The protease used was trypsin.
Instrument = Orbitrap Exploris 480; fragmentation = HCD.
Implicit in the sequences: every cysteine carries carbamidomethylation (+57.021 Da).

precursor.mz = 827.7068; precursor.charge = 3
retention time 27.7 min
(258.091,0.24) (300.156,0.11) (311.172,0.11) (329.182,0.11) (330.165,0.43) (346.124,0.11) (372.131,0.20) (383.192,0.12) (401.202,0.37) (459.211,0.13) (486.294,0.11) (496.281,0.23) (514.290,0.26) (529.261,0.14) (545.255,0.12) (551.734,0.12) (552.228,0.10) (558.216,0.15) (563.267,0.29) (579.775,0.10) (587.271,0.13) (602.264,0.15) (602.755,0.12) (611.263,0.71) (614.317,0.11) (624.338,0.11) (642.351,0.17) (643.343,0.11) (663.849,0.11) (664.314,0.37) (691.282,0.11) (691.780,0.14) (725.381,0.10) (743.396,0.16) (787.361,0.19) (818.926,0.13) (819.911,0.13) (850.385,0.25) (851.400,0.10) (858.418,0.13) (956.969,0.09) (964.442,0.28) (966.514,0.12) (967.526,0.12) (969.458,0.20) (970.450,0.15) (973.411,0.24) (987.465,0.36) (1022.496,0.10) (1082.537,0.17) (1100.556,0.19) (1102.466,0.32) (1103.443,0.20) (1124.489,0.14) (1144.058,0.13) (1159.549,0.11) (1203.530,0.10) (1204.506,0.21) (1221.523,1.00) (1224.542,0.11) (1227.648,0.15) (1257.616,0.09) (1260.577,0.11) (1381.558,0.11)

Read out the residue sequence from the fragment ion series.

The neutral mass calculated from the precursor m/z 827.7068 and charge 3+ is 2480.099 Da.

y ions: C-terminus first, starting mass water plus a proton (19.018):
y ion 563.267: +544.249 = an open gap
y ion 664.314: +101.047 = T
y ion 850.385: +186.071 = W
y ion 964.442: +114.057 = N
y ion 1124.489: +160.047 = C(+57.02)
y ion 1221.523: +97.034 = P
y ion 1381.558: +160.035 = C(+57.02)
Intact peptide (MH+) less the final y ion: 1099.55 = an open gap

Reading the b ions from the N-terminus, with a proton (1.007) as the start:
b ion 330.165: +329.158 = an open gap
b ion 401.202: +71.037 = A
b ion 514.290: +113.088 = L/I
b ion 642.351: +128.061 = Q
b ion 743.396: +101.045 = T
b ion 858.418: +115.022 = D
b ion 987.465: +129.047 = E
b ion 1100.556: +113.091 = L/I
b ion 1260.577: +160.021 = C(+57.02)

Partial sequence: [gap 329.158]ALQTDELCPCNWT[gap 544.249]. Read L as L or I.

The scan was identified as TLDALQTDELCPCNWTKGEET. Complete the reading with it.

329.158: TLD, 329.159 by calculation
544.249: KGEET, 544.249 by calculation
Calculated mass 2480.084 Da; observed 2480.099 Da.

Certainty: 90%
Fragment annotation:
258.091 → int CP
300.156 → int LDA
330.165 → b3
346.124 → int TDE
372.131 → int PCN
383.192 → b4-H2O
401.202 → b4
459.211 → int TDEL
486.294 → a5
496.281 → b5-H2O
514.290 → b5
545.255 → y5-H2O
558.216 → int PCNW
563.267 → y5
602.264 → y10-H2O^2+
602.755 → y10-NH3^2+
611.263 → y10^2+
624.338 → b6-H2O
642.351 → b6
664.314 → y6
691.282 → y11^2+
691.780 → y11^2+ 13C
725.381 → b7-H2O
743.396 → b7
787.361 → int PCNWTK
850.385 → y7
858.418 → b8
964.442 → y8
969.458 → b9-H2O
970.450 → b9-NH3
987.465 → b9
1082.537 → b10-H2O
1100.556 → b10
1124.489 → y9
1203.530 → y10-H2O
1204.506 → y10-NH3
1221.523 → y10
1260.577 → b11
1381.558 → y11